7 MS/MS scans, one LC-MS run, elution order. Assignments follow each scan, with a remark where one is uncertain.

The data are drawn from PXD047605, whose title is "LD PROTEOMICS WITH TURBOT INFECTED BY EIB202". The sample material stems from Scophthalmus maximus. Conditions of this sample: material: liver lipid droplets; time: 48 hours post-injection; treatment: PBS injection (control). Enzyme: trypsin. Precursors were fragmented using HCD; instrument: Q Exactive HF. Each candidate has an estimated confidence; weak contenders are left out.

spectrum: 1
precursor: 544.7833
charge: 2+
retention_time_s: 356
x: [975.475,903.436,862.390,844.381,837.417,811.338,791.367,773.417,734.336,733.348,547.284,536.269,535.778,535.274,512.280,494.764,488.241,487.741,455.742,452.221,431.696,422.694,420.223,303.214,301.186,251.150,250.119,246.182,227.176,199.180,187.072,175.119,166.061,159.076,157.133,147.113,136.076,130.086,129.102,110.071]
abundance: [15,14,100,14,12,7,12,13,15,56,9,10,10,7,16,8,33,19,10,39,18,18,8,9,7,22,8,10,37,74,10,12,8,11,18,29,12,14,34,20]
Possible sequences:
1. AIPNNQVM(ox)GK isolated at M+1	low, 50%
2. ILEDITDNR	very low, 15%
The fragments do not clearly separate these candidates.
Ions assigned (first sequence): y1+ (147.11) | y8+ (903.44) | y8++ (452.22) | y1-H2O+ (129.10) | y1-NH3+ (130.09) | y8-CH4SO++ (420.22) | a2+ (157.13) | parent-CH4SO++ (512.28) | parent-H2O++ (535.27) | parent-NH3++ (535.78)

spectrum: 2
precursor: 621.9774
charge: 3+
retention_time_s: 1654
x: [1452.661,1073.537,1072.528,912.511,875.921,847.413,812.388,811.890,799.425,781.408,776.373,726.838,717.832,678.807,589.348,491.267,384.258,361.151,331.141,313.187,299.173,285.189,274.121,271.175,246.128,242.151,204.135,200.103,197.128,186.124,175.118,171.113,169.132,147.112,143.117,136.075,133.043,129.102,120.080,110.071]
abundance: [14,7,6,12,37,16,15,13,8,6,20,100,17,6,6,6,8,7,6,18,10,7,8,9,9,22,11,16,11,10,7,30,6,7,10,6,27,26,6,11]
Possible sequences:
1. LGAAVPDHDH(cam)VC(cam)QFLK	very low, 15%
2. LGAAVPDH(cam)DHVC(cam)QFLK	very low, 15%
Too few site-determining ions to place the modification firmly.
Ions assigned (first sequence): y1+ (147.11) | y3++ (204.14) | y11+ (1452.66) | y11++ (726.84) | y12++ (776.37) | y13++ (811.89) | y14++ (847.41) | y15++ (875.92) | b2+ (171.11) | b3+ (242.15) | b4+ (313.19) | y1-H2O+ (129.10) | y11-H2O++ (717.83) | a2+ (143.12) | a4+ (285.19) | int. VP-CO (169.13) | int. VP (197.13) | int. GAA (200.10) | int. GAAV (299.17) | imm. H (110.07) | imm. F (120.08) | imm. C(cam) (133.04) | y13++ M+1 (812.39)

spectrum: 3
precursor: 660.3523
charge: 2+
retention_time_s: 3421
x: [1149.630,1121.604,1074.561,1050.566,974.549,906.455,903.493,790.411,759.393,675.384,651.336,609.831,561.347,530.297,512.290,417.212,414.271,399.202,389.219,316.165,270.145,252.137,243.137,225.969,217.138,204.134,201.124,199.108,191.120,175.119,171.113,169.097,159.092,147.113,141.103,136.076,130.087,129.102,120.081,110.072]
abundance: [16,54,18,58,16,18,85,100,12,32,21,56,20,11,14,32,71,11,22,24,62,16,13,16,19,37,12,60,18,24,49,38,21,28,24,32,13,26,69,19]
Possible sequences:
1. TPAFLN(deam)NFPLGK	fairly high, 95%
Ions assigned: y1+ (147.11) | y2+ (204.13) | y4+ (414.27) | y6+ (675.38) | y7+ (790.41) | y8+ (903.49) | y9+ (1050.57) | y10+ (1121.60) | y11++ (609.83) | b2+ (199.11) | b3+ (270.15) | b4+ (417.21) | b5+ (530.30) | y1-H2O+ (129.10) | y1-NH3+ (130.09) | b3-H2O+ (252.14) | b4-H2O+ (399.20) | b5-H2O+ (512.29) | a2+ (171.11) | a4+ (389.22) | int. PA-CO (141.10) | int. PA (169.10) | int. PAF (316.17) | imm. F (120.08)

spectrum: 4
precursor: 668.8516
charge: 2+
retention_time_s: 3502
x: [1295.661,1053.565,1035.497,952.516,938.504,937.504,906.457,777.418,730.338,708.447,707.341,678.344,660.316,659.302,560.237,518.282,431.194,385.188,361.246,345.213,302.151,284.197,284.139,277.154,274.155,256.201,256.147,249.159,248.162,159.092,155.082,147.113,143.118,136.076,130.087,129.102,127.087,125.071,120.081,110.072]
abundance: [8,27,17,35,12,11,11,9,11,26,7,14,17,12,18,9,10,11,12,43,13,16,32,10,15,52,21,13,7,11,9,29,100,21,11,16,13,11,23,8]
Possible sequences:
1. PWTPVFEAYVK	medium, 65%
Ions assigned: y1+ (147.11) | y8+ (952.52) | y9+ (1053.57) | b2+ (284.14) | b3+ (385.19) | y1-H2O+ (129.10) | y1-NH3+ (130.09) | y9-H2O++ (518.28) | a2+ (256.15) | int. PVFEAY (707.34) | imm. F (120.08) | imm. Y (136.08) | imm. W (159.09)

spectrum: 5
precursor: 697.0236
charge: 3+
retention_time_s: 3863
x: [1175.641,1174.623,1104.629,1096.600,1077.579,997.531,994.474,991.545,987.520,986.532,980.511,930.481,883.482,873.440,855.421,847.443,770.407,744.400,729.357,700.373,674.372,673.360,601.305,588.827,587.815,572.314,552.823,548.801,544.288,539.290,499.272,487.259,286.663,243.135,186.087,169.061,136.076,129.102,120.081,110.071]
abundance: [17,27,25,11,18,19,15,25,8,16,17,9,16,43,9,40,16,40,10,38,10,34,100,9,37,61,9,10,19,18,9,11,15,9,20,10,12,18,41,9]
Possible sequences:
1. GQPVDAFAQPPPGPWDIPAK isolated at M+1	fairly high, 90%
Ions assigned: y9+ (980.51) | y10+ (1077.58) | y10++ (539.29) | y11+ (1174.62) | y11++ (587.82) | b2+ (186.09) | y1-H2O+ (129.10) | b2-NH3+ (169.06) | b10-NH3+ (994.47) | imm. F (120.08)

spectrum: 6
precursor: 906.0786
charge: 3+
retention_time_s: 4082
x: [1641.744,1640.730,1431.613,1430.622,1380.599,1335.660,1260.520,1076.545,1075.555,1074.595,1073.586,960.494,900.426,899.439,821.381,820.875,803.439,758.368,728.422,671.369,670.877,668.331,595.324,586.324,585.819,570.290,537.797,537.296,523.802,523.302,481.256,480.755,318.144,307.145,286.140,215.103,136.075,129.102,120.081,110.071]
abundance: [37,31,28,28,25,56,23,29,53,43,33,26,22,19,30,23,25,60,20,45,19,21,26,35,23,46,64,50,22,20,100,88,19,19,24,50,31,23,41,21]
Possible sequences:
1. VDATC(cam)DFSFHSLPYGIFSTPDNPK isolated at M+1	fairly high, 90%
Ions assigned: y5+ (570.29) | y7+ (758.37) | y10+ (1075.56) | y12+ (1335.66) | y12++ (668.33) | b2+ (215.10) | b3+ (286.14) | b12+ (1380.60) | b14+ (1640.73) | y1-H2O+ (129.10) | int. PYG (318.14) | imm. H (110.07) | imm. F (120.08) | imm. Y (136.08) | b14+ M+1 (1641.74)

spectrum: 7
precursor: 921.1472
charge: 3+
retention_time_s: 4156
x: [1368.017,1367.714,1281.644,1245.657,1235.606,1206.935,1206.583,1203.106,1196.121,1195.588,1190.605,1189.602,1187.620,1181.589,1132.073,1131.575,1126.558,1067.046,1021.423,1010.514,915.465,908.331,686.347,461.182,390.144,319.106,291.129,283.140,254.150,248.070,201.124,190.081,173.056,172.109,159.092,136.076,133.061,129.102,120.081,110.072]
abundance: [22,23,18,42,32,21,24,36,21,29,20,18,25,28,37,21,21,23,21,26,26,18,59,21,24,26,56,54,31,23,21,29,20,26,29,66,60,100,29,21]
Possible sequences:
1. LSAVQELDAVNFEVPKPEAVQWYK isolated at M+1	fairly high, 90%
Ions assigned: y10+ (1245.66) | y17++ (1010.51) | y18++ (1067.05) | y19++ (1131.58) | y20++ (1195.59) | b2+ (201.12) | y1-H2O+ (129.10) | b3-H2O+ (254.15) | imm. F (120.08) | imm. Y (136.08) | imm. W (159.09) | y19++ M+1 (1132.07)